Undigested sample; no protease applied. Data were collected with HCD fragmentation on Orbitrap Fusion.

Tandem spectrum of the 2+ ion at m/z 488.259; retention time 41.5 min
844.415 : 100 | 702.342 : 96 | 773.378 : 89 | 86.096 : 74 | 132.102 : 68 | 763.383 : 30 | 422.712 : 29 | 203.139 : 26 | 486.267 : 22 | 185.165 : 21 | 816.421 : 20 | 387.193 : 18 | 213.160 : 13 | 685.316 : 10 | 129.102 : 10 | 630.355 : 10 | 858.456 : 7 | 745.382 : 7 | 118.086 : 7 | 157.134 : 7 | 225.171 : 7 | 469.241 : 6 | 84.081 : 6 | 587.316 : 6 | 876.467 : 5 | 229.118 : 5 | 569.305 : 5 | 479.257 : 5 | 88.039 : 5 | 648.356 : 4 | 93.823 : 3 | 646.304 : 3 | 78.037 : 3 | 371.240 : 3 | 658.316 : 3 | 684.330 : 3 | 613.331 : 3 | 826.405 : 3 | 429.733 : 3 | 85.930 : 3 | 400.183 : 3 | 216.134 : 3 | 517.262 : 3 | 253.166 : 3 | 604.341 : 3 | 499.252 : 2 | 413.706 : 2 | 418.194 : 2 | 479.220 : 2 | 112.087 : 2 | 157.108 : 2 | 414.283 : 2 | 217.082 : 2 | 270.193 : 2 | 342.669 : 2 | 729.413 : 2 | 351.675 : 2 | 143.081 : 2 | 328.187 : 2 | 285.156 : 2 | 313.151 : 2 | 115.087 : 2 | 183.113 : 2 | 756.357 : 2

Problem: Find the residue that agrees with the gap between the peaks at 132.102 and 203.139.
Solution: The separation is 71.037, consistent with alanine (A) at residue mass 71.037.

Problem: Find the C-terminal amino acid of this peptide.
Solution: Leucine or isoleucine (L/I)

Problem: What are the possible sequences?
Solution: RLTDTDAAI
Estimated probability: 99%
Other contenders: n/a

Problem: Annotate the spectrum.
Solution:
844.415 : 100 b8 | 702.342 : 96 b6 | 773.378 : 89 b7 | 86.096 : 74 Imm-L/I | 132.102 : 68 y1 | 763.383 : 30 ? | 422.712 : 29 b8²⁺ | 203.139 : 26 y2 | 486.267 : 22 b4 | 185.165 : 21 ? | 816.421 : 20 a8 | 387.193 : 18 b7²⁺ | 213.160 : 13 ? | 685.316 : 10 b6-NH3 | 129.102 : 10 ? | 630.355 : 10 ? | 858.456 : 7 ? | 745.382 : 7 a7 | 118.086 : 7 ? | 157.134 : 7 ? | 225.171 : 7 ? | 469.241 : 6 b4-NH3 | 84.081 : 6 ? | 587.316 : 6 b5 | 876.467 : 5 ? | 229.118 : 5 ? | 569.305 : 5 b5-H2O | 479.257 : 5 precursor-H2O²⁺ | 88.039 : 5 Imm-D | 648.356 : 4 ? | 93.823 : 3 ? | 646.304 : 3 ? | 78.037 : 3 ? | 371.240 : 3 b3 | 658.316 : 3 ? | 684.330 : 3 b6-H2O | 613.331 : 3 ? | 826.405 : 3 b8-H2O | 429.733 : 3 ? | 85.930 : 3 ? | 400.183 : 3 ? | 216.134 : 3 ? | 517.262 : 3 ? | 253.166 : 3 b2-NH3 | 604.341 : 3 ? | 499.252 : 2 ? | 413.706 : 2 b8-H2O²⁺ | 418.194 : 2 ? | 479.220 : 2 ? | 112.087 : 2 Imm-R-NH3 | 157.108 : 2 ? | 414.283 : 2 ? | 217.082 : 2 internal TD | 270.193 : 2 b2 | 342.669 : 2 b6-H2O²⁺ | 729.413 : 2 ? | 351.675 : 2 b6²⁺ | 143.081 : 2 internal AA | 328.187 : 2 ? | 285.156 : 2 b5-H2O²⁺ | 313.151 : 2 ? | 115.087 : 2 internal AA-CO | 183.113 : 2 ? | 756.357 : 2 b7-NH3
Looks chimeric with: VLDSKSVEV/2 at m/z 488.27, with 118.086 y1 | 213.160 b2 | 328.187 b3 | 648.356 y6 | 729.413 b7 | 763.383 y7 | 858.456 b8 | 876.467 y8